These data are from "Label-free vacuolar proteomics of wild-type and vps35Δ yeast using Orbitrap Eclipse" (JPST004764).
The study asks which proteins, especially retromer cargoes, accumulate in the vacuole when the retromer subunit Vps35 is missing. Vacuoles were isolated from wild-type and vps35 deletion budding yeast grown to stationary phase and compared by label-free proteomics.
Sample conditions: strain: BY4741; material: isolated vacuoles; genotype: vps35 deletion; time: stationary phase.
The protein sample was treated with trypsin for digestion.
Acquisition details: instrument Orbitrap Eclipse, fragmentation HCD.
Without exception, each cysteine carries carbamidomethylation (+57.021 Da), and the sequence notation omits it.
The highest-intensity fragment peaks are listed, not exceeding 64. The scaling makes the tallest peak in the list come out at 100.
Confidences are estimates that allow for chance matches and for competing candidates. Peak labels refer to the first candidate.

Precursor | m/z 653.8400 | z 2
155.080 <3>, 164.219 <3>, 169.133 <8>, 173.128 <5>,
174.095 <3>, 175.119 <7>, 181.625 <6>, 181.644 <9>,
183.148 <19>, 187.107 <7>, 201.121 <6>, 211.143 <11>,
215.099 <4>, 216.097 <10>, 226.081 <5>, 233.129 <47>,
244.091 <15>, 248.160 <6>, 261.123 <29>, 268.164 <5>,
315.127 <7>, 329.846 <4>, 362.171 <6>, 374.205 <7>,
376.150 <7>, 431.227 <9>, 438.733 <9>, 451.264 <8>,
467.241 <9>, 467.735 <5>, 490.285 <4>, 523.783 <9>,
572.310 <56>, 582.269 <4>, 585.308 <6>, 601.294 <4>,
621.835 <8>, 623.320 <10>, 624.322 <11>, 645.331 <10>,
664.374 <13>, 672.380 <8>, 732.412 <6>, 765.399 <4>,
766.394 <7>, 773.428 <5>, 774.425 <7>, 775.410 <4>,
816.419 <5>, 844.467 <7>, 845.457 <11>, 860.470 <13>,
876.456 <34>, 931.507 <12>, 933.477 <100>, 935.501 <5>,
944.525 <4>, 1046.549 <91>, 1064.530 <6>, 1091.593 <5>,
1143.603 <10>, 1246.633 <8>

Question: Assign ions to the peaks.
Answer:
155.080,GP internal
175.119,y1
183.148,PL-CO internal
211.143,PL internal
233.129,a2
261.123,b2
268.164,PLG internal
374.205,b3
431.227,b4
438.733,y7²⁺
451.264,y3
467.241,y8²⁺
523.783,y9²⁺
572.310,y10²⁺
645.331,precursor-NH3²⁺
664.374,y5
876.456,y7
933.477,y8
1046.549,y9
1143.603,y10

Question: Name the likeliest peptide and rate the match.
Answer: YPLGPDNVIYR [99%]

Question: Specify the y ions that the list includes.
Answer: y1, y3, y5, y7, y8, y9 and y10.

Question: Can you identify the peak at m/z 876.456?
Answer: That's y7 at m/z 876.456, in other words the last 7 residues (PDNVIYR), charge 1+.

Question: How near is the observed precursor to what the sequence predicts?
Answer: We calculate m/z 653.8431, so the error is -4.8 ppm.